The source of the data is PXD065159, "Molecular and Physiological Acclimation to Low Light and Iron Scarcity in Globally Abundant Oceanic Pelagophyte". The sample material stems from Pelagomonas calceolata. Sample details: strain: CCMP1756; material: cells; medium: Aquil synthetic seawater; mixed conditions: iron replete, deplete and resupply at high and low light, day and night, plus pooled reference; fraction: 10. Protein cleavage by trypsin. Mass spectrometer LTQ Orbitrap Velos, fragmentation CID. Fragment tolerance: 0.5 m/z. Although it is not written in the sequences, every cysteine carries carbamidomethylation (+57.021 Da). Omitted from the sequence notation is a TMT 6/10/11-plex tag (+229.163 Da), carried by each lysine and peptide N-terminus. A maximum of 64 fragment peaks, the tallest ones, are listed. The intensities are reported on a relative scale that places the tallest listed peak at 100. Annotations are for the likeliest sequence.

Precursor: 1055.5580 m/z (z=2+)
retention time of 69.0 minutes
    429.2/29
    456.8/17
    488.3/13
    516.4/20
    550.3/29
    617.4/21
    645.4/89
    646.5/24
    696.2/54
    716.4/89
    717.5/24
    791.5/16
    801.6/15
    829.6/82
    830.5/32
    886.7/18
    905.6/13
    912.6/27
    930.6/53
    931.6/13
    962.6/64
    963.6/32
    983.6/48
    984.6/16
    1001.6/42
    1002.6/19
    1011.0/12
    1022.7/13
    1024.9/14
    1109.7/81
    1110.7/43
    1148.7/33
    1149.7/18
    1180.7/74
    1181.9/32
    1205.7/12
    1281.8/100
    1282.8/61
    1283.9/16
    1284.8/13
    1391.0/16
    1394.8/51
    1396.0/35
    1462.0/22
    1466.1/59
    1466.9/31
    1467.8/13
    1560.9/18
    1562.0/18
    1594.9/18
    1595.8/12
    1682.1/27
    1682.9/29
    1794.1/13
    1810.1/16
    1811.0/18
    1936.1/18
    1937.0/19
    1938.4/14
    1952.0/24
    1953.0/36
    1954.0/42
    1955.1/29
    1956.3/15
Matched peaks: a3 488.3; b3 516.4; y4 550.3; a4 617.4; b4 645.4; b4 13C 646.5; b5 716.4; b5 13C 717.5; y7 791.5; a6 801.6; b6 829.6; b6 13C 830.5; y8 905.6; b7-H2O 912.6; b7 930.6; b7 13C 931.6; y9 962.6; y9 13C 963.6; b8-H2O 983.6; b8 1001.6; b8 13C 1002.6; y10 1109.7; y10 13C 1110.7; b9 1148.7; b9 13C 1149.7; y11 1180.7; y11 13C 1181.9; b10 1205.7; y12 1281.8; y12 13C 1282.8; y13 1394.8; y13 13C 1396.0; b14 1560.9; b14 13C 1562.0; y15 1594.9; y15 13C 1595.8; y16 1682.1; y17 1810.1; y17 13C 1811.0; b17 1936.1; b17 13C 1937.0
Candidate: AQSEALTAFGNAAVFVER
Assignment confidence: 99%
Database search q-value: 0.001 | Protein's organism: Pelagomonas calceolata | Stretches of unproven order: A12-V14, F15-E17